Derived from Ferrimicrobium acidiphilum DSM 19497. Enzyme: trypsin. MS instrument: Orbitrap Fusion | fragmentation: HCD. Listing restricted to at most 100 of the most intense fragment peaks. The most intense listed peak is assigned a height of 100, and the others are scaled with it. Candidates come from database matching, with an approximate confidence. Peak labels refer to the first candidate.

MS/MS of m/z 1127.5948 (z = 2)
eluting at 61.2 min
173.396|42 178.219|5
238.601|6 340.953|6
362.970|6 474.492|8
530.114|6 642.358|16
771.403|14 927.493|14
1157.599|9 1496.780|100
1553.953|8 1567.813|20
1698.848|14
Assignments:
| m/z | ion |
|---|---|
| 642.358 | y5 |
| 771.403 | y6 |
| 927.493 | y8 |
| 1157.599 | y10 |
| 1496.780 | y13 |
| 1567.813 | y14 |
| 1698.848 | y15 |
Interpretation: VTILEMAPEIVMGVEPEIQR - 0.90
Modifications: none | Chemical formula: C99H168N24O31S2 | Theoretical neutral mass: 2253.1749 Da | Precursor mass error: +0.1 ppm | Matched intensity: 68% | Bonds covered: 7 of 19 | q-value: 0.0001 | Protein: Dihydrolipoyl dehydrogenase (pdhD1, A0A0D8FUU0) | Protein positions: 203-222 | Precursor neutral mass: 2253.175 Da | Stretches of unproven order: V1-E5, P8-I10, V11-M12, G13-V14, P16-R20